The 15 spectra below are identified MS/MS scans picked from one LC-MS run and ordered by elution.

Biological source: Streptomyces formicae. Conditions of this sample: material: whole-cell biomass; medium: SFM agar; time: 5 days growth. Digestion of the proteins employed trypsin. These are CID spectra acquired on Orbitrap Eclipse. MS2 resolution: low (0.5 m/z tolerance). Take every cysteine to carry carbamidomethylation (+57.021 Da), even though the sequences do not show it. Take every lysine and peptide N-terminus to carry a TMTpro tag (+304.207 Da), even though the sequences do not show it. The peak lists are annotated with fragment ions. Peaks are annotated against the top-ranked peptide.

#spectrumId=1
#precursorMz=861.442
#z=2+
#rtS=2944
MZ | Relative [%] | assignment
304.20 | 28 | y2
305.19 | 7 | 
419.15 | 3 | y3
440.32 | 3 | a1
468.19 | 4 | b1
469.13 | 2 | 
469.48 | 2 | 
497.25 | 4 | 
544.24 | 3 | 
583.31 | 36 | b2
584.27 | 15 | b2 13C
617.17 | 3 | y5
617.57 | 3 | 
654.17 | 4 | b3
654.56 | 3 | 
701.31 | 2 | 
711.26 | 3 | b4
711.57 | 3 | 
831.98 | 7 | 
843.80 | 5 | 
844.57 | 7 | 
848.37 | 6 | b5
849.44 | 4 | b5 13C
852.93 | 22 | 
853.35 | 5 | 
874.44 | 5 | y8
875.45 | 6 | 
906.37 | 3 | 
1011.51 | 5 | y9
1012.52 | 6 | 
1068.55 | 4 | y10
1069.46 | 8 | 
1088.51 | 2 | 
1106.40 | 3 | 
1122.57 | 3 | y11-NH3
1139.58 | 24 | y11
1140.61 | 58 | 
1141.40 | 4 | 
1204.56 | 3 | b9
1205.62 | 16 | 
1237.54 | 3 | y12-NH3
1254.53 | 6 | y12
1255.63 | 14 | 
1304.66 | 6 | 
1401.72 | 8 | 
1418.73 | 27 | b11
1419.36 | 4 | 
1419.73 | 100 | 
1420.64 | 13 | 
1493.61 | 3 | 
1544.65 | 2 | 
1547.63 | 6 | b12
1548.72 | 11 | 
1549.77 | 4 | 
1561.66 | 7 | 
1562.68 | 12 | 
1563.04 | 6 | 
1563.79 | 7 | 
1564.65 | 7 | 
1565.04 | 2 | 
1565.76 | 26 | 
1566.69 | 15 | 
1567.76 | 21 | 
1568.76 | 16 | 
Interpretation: YDAGHGSLVVDER, probability 0.99
Calculated mass: 1720.8705 Da
Residues the ladder does not order: G6-L8

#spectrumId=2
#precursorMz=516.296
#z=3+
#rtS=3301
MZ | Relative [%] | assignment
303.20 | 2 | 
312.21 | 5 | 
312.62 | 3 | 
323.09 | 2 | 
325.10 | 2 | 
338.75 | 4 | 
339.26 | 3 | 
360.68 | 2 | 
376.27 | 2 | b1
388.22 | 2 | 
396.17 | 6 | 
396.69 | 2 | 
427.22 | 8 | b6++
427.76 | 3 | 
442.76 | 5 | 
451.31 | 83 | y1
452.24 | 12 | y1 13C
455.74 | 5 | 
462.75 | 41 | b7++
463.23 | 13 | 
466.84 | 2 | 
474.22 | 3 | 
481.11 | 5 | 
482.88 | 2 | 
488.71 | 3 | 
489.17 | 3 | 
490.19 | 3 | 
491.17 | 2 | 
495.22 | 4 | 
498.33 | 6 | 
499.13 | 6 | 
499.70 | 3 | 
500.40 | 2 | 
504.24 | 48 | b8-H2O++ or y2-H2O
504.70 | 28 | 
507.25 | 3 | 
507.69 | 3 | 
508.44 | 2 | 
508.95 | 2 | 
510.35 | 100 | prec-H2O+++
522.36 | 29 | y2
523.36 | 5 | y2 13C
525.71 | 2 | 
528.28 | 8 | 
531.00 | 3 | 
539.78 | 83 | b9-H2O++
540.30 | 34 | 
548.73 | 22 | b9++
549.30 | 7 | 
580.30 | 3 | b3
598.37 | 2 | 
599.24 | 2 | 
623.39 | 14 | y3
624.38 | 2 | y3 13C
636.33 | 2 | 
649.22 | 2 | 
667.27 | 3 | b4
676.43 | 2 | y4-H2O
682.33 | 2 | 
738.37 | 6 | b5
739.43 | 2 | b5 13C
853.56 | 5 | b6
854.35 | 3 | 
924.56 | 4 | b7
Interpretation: AGFSADATAK, probability 0.99
Calculated mass: 1545.8648 Da
Residues the ladder does not order: G2-F3

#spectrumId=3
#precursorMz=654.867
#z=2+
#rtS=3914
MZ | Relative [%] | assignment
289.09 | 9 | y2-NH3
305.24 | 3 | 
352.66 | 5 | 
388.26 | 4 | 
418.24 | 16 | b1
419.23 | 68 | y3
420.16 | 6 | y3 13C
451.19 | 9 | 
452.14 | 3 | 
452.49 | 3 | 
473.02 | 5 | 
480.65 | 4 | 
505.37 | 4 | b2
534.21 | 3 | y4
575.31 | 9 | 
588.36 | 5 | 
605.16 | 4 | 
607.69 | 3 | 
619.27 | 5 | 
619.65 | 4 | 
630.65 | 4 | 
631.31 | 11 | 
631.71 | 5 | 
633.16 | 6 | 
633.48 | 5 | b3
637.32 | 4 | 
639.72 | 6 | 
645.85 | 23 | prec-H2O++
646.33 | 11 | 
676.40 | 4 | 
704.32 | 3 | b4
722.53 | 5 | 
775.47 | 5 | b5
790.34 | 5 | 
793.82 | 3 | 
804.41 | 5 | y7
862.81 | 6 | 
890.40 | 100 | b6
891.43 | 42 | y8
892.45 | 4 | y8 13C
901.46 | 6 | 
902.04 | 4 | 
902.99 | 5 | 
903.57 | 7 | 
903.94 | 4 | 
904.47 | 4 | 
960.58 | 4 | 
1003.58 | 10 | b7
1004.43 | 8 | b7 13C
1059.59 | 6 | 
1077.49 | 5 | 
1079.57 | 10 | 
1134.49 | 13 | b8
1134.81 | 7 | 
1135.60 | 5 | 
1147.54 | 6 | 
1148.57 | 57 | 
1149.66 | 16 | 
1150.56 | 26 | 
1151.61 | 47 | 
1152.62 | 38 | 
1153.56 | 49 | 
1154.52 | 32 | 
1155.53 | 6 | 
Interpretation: LSQAADIMR, probability 0.99
Calculated mass: 1307.7192 Da
Residues the ladder does not order: none

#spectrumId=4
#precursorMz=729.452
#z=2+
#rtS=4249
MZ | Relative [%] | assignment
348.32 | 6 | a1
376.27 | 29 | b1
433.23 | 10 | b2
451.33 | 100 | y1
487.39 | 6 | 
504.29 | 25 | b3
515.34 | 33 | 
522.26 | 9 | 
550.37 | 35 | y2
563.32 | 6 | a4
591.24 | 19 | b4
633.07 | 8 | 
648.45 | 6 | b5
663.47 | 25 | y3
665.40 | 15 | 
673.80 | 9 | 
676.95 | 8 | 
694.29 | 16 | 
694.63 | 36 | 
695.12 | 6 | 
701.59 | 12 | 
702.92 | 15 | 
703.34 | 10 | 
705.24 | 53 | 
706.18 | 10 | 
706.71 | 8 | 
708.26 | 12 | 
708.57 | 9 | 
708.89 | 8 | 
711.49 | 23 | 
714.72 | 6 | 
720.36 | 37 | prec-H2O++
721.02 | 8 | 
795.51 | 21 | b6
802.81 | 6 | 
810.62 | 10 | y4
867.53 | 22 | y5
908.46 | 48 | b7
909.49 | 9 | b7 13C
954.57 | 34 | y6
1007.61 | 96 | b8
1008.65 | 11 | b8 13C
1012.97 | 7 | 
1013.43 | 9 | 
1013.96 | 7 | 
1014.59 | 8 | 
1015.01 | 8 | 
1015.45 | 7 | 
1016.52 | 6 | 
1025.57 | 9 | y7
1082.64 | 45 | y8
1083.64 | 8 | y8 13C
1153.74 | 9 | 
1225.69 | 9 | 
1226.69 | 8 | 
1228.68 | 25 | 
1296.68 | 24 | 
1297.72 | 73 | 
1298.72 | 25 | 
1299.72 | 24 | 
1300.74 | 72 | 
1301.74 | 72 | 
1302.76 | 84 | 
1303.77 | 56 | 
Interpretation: AGASGFLVK, probability 0.99
Calculated mass: 1456.8899 Da
Residues the ladder does not order: none

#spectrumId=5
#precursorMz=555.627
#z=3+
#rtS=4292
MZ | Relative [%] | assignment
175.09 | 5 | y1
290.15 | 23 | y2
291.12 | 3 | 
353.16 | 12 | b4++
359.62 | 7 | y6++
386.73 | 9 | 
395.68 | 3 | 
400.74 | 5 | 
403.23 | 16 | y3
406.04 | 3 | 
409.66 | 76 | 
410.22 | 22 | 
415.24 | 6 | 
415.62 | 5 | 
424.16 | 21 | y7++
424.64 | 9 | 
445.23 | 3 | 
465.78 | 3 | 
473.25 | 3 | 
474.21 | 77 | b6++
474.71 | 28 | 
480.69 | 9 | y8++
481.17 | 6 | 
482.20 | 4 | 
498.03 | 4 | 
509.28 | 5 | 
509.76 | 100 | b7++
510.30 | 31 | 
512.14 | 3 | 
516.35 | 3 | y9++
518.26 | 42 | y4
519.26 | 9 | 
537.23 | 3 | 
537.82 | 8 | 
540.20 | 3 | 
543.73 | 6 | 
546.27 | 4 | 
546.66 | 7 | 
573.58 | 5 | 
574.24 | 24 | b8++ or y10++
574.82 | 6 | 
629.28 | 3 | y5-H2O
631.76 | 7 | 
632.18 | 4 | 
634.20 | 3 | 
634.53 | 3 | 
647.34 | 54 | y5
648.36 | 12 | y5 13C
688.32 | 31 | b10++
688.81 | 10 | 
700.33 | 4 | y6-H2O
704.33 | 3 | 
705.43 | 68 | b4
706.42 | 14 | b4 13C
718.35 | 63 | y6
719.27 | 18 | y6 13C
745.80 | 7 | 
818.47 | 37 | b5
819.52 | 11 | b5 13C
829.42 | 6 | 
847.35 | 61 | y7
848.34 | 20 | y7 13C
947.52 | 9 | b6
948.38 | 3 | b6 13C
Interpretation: TLDAIEAEDLDR, probability 0.99
Calculated mass: 1663.8589 Da
Residues the ladder does not order: T1-D3

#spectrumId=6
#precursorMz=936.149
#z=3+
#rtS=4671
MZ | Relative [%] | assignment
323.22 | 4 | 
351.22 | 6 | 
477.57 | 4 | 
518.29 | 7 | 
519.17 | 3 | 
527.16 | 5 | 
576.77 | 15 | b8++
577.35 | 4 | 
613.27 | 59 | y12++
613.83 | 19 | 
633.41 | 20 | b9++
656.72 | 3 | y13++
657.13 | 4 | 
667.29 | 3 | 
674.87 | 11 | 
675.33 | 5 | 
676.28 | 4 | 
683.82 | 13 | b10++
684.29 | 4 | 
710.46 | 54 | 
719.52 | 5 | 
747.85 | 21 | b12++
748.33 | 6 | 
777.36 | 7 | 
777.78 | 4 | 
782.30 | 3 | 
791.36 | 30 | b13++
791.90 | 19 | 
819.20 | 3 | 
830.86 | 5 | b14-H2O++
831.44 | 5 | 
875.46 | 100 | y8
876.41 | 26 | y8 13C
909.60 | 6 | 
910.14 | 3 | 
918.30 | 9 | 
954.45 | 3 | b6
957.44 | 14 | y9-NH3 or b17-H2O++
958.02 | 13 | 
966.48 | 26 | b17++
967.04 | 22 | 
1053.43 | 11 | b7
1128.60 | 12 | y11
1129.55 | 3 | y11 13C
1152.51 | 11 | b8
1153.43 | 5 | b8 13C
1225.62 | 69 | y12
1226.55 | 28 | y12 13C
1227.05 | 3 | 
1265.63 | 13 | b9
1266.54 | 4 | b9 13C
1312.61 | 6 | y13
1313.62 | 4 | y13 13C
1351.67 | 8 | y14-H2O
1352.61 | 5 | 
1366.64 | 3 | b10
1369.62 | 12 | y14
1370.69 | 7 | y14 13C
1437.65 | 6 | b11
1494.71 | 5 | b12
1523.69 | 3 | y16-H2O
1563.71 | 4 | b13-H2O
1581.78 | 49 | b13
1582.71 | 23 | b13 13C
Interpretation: FNDGDTVVITAGSPPGVPGTTNMVR, probability 0.90
Calculated mass: 2805.4292 Da
Residues the ladder does not order: F1-T6, P15-V17, P18-R25

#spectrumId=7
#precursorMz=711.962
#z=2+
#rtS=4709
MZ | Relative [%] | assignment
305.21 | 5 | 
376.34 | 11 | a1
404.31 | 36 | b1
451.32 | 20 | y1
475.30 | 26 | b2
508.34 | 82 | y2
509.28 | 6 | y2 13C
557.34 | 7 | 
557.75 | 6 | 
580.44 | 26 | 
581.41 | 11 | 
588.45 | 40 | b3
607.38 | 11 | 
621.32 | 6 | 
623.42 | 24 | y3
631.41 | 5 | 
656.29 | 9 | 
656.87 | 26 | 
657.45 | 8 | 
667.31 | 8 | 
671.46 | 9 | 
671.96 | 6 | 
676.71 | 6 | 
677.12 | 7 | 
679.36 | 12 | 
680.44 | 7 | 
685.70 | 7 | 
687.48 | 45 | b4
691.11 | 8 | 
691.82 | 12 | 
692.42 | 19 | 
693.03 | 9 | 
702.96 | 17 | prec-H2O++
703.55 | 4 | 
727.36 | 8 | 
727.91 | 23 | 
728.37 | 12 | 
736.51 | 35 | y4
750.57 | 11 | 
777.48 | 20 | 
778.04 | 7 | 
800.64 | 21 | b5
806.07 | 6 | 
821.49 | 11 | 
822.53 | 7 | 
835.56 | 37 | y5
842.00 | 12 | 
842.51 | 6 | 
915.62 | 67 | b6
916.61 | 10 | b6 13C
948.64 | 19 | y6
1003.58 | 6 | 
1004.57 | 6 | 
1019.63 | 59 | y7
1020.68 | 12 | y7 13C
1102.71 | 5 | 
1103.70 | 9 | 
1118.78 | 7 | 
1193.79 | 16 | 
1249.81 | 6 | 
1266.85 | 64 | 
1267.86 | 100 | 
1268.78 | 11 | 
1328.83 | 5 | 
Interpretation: VAIVLDGK, probability 0.99
Calculated mass: 1421.9103 Da
Residues the ladder does not order: none

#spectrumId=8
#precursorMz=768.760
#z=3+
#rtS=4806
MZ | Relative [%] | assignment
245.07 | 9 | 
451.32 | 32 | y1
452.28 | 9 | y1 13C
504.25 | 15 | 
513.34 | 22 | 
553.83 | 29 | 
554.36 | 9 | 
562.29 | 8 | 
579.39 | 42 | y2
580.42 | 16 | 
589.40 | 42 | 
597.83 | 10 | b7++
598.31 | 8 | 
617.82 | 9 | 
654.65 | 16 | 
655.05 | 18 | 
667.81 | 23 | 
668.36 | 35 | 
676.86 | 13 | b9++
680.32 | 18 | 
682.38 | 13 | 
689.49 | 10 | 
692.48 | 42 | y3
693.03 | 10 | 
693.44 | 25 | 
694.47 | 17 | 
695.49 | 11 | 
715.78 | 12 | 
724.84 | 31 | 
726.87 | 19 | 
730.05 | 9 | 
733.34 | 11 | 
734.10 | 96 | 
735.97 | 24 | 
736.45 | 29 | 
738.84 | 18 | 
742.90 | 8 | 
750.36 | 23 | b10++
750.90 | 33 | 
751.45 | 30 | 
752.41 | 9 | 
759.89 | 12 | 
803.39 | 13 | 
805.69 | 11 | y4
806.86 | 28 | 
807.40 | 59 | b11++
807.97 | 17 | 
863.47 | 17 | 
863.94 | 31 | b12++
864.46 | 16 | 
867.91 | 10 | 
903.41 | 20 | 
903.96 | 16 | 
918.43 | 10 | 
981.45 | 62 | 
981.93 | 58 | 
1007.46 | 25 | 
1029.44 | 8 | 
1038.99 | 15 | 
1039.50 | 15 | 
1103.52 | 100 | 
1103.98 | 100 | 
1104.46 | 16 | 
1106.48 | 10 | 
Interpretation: QFNPQQM[Oxidation]SAFILQK, probability 0.90
Calculated mass: 2303.2593 Da
Residues the ladder does not order: Q1-M7, S8-A9

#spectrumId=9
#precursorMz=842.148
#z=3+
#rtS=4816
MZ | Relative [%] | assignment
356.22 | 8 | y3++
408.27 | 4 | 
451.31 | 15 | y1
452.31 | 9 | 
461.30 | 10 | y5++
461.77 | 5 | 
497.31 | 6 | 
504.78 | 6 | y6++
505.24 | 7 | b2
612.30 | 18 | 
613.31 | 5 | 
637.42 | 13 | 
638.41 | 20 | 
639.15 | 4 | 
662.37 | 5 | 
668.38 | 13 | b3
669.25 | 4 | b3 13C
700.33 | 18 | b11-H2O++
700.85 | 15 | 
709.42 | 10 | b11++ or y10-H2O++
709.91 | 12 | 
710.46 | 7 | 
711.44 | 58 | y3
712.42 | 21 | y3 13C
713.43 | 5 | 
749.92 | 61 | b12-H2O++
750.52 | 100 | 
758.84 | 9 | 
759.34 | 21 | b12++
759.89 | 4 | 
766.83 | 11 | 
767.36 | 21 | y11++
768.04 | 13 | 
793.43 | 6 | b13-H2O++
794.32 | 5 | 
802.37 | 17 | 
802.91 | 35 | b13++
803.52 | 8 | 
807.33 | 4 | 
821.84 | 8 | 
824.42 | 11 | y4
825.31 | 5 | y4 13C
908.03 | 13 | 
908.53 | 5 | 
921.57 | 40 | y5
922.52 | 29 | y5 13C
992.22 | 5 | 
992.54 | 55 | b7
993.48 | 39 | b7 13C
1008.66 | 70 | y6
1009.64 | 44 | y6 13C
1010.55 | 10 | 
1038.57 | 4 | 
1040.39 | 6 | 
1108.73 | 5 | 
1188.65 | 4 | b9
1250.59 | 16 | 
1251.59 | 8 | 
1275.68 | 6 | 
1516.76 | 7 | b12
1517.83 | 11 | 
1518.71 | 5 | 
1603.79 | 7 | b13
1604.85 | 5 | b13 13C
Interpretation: EAYPAGVPVQTVSPLPYK, probability 0.99
Calculated mass: 2523.4234 Da
Residues the ladder does not order: E1-A2, P4-V7, P8-V9, Q10-V12, P16-Y17

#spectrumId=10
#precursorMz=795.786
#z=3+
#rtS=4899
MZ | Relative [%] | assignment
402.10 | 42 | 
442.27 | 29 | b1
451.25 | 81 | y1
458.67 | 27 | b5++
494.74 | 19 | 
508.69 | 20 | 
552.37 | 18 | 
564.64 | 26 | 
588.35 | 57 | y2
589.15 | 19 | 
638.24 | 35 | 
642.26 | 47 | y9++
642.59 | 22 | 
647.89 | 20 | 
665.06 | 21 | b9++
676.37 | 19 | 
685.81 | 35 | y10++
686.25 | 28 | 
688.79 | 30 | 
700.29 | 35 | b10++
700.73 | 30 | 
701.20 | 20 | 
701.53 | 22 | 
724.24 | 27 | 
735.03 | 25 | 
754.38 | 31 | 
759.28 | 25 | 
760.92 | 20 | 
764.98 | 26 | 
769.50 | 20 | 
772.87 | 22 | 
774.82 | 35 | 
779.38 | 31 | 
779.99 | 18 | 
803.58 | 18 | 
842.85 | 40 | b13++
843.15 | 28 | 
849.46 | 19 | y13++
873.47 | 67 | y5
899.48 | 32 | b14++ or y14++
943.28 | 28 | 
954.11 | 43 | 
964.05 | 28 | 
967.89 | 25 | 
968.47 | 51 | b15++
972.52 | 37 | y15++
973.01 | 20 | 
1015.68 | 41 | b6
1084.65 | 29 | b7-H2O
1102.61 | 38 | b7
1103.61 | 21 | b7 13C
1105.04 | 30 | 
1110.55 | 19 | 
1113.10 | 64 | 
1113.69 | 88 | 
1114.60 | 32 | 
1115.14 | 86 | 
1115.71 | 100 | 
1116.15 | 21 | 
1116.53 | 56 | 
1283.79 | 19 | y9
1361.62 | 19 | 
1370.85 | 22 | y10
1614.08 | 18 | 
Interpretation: HFVDLVSPEALGDLHK, probability 0.99
Calculated mass: 2384.3349 Da
Residues the ladder does not order: F2-V3, D4-L5, P8-E9, G12-D13

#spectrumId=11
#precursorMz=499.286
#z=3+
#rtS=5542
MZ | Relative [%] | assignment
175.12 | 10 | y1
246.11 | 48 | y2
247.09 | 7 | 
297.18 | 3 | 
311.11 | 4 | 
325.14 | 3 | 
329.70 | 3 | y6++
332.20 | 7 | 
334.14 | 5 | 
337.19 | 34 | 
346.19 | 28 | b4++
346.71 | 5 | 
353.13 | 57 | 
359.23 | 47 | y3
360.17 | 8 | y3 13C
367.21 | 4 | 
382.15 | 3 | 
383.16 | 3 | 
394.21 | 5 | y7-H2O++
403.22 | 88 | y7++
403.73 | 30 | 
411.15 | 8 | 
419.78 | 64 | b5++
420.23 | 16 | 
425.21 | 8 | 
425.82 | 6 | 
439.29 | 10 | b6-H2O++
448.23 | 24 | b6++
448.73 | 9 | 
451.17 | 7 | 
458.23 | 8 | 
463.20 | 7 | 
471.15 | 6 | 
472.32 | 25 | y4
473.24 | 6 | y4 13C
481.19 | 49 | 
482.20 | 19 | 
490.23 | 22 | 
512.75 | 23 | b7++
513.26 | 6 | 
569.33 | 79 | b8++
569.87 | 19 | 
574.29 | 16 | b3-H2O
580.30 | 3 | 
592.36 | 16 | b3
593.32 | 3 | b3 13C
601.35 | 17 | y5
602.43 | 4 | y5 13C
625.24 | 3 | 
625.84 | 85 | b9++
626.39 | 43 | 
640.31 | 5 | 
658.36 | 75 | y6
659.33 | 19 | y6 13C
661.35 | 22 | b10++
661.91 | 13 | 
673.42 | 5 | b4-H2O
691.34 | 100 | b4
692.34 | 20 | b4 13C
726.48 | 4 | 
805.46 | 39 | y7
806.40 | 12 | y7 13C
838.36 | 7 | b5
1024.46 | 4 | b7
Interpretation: AESVFGELLAR, probability 0.99
Calculated mass: 1494.8367 Da
Residues the ladder does not order: A1-S3

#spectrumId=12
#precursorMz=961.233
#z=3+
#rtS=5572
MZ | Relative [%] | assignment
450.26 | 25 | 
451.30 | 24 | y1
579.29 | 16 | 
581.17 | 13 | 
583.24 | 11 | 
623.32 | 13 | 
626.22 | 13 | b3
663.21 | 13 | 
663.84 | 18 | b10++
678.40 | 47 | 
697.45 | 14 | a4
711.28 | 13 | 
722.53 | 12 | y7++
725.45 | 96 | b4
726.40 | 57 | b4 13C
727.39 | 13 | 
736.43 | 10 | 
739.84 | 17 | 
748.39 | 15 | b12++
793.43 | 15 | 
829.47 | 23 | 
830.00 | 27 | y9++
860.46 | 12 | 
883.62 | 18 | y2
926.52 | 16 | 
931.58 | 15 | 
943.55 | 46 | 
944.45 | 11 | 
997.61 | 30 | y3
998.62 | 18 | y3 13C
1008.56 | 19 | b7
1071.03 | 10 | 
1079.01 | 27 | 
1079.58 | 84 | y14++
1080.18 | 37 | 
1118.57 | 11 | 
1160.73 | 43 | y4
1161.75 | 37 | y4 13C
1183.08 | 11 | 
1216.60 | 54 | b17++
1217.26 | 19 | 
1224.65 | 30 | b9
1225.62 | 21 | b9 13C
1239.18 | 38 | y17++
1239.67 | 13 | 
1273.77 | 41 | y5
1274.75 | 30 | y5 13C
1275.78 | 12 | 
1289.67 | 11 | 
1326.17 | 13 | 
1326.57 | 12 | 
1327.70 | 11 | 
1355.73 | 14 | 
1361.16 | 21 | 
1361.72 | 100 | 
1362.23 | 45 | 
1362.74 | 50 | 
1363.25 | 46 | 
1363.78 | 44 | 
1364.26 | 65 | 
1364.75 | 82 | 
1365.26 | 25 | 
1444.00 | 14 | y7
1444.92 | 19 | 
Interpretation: TYGVPSVTDTLGILYNKK, probability 0.99
Calculated mass: 2880.6782 Da
Residues the ladder does not order: Y2-G3, P5-V7, T8-D9

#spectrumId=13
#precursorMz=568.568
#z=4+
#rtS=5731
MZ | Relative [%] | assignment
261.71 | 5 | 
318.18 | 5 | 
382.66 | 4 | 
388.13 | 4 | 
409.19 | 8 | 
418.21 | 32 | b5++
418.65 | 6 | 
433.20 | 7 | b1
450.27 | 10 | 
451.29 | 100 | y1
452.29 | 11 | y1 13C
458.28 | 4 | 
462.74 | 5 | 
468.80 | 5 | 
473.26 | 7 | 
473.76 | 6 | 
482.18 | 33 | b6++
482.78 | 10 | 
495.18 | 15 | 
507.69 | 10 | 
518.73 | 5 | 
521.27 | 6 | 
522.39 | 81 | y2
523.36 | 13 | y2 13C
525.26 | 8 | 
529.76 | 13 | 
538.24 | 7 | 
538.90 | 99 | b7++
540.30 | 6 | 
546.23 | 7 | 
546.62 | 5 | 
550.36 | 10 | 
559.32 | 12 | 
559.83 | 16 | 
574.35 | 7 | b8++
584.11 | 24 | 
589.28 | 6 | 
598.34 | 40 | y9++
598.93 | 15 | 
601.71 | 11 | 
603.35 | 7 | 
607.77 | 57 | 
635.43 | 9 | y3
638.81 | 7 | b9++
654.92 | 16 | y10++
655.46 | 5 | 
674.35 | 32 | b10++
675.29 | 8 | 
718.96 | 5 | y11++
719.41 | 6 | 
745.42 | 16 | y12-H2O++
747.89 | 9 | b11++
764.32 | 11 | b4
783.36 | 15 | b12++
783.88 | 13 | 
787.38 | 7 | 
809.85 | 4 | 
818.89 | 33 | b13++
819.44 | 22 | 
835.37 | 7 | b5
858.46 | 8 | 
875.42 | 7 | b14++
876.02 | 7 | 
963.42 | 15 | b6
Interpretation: QTDDAQLAEAFAALAK, probability 0.99
Calculated mass: 2270.2404 Da
Residues the ladder does not order: T2-D4

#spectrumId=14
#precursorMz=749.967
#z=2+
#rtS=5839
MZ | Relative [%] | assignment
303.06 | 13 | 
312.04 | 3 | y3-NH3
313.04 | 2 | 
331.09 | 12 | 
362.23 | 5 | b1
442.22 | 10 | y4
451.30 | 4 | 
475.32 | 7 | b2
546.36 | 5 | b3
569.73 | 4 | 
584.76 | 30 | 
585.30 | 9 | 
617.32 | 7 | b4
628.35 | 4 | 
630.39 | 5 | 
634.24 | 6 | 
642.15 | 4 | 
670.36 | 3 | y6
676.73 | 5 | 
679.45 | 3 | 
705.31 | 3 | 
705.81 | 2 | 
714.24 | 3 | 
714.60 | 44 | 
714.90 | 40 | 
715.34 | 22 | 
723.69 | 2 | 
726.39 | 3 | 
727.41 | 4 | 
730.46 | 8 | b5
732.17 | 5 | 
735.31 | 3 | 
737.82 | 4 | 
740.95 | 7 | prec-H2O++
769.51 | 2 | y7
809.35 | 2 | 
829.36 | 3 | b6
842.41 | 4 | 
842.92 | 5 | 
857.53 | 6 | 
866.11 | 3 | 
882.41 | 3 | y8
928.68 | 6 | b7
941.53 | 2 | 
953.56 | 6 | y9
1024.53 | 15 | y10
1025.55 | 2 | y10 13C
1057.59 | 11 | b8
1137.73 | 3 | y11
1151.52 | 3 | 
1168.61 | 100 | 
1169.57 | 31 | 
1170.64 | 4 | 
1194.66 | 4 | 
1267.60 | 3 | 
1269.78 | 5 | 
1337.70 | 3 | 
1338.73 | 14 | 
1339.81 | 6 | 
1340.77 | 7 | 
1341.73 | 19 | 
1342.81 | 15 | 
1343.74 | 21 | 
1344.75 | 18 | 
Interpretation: GIAALVVELGPR, probability 0.90
Calculated mass: 1497.9204 Da
Residues the ladder does not order: L9-R12

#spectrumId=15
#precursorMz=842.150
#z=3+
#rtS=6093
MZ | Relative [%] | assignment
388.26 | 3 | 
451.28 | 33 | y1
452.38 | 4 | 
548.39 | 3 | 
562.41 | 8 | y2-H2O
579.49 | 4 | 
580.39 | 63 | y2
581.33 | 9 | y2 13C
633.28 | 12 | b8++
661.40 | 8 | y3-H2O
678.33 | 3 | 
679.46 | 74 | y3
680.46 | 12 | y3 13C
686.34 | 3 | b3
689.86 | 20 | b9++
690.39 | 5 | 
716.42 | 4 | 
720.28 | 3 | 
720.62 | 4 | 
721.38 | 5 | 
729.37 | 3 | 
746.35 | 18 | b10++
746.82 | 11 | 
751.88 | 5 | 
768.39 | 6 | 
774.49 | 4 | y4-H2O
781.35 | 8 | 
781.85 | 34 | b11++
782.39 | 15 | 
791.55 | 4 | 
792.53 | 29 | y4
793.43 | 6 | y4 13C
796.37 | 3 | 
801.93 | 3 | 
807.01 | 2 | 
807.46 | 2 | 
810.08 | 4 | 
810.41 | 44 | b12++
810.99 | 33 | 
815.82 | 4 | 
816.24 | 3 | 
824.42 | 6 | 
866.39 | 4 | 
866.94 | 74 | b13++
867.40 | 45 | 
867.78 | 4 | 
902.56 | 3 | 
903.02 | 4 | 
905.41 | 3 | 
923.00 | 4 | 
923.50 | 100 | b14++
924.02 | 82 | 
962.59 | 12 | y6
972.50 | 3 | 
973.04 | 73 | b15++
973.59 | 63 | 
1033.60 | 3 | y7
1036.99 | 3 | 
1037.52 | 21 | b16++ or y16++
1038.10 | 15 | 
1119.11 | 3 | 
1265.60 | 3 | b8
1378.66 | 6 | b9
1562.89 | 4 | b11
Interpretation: FAYSNTNYILAGLIVEK, probability 0.99
Calculated mass: 2523.4234 Da
Residues the ladder does not order: F1-Y3, S4-Y8